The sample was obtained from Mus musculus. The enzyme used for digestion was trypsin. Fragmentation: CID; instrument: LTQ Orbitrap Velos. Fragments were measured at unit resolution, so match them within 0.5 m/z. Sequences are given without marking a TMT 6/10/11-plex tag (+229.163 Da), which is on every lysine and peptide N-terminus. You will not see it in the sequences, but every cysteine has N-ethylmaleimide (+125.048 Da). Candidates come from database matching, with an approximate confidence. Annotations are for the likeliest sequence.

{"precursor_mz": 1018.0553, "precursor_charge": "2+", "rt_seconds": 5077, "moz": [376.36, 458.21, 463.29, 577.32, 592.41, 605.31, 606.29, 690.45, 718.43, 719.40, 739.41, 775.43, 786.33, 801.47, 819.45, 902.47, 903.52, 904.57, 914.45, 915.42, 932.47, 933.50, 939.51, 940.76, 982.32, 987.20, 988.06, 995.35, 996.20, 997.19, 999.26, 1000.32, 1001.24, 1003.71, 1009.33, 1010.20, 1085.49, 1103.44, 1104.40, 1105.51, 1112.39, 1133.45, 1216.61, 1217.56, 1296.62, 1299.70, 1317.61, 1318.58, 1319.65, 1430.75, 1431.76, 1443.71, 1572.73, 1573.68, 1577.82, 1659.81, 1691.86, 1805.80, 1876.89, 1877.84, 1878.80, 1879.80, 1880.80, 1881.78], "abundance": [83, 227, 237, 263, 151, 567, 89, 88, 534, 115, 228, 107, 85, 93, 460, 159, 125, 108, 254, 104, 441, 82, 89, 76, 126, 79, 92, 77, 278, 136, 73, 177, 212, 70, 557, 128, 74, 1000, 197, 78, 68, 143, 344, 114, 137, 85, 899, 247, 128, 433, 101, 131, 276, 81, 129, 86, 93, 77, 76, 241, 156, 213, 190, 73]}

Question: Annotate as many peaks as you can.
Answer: {"376.36": "y1 +K", "463.29": "y2 +S", "592.41": "y3 +E", "739.41": "y4 +F", "902.47": "y5 +Y", "1103.44": "y7 +SN", "1216.61": "y8 +I", "1317.61": "y9 +T", "1430.75": "y10 +I", "1577.82": "y11 +F", "1691.86": "y12 +N", "458.21": "b2 +NN", "605.31": "b3 +F", "718.43": "b4 +I", "819.45": "b5 +T", "932.47": "b6 +I", "1133.45": "b8 +SN", "1296.62": "b9 +Y", "1443.71": "b10 +F", "1572.73": "b11 +E", "1659.81": "b12 +S", "1085.49": "y7-H2O", "1299.70": "y9-H2O", "801.47": "b5-H2O", "914.45": "b6-H2O", "577.32": "a3", "690.45": "a4", "1009.33": "precursor-H2O(2+)", "606.29": "b3 iso1", "719.40": "b4 iso1", "915.42": "b6-H2O iso1", "933.50": "b6 iso1", "1104.40": "y7 iso1", "1217.56": "y8 iso1", "1318.58": "y9 iso1", "1431.76": "y10 iso1", "1573.68": "b11 iso1"}

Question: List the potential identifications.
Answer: NNFITISNYFESK
Reliability: 99%

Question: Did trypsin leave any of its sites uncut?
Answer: No missed sites.

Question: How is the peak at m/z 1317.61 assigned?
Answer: Identity of m/z 1317.61: y9 - the last 9 residues (TISNYFESK), charge 1+.

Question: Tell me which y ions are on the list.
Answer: y1, y2, y3, y4, y5, y7, y8, y9, y10, y11 and y12.

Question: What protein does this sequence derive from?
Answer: Interferon-activable protein 205-A (Ifi205a, Q8CGE8), residues 259 to 271 (shared; other genes: 2).